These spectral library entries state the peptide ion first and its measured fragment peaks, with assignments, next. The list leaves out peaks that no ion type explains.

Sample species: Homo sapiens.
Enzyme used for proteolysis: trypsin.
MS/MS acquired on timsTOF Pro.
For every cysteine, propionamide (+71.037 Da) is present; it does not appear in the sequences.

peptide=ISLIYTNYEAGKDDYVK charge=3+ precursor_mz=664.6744
314.209 17 [b3]
524.271 17 [y4]
639.293 9 [y5]
651.311 21 [y11^2+]
693.328 12 [y12-NH3^2+]
767.395 9 [y6]
783.360 63 [y13^2+]
783.863 100 [b14-NH3^2+]
824.413 39 [y7]
895.454 30 [y8]
1024.487 23 [y9]
1187.573 16 [y10]
1402.669 8 [y12]
1403.661 9 [y12 M+1]
Match confidence: high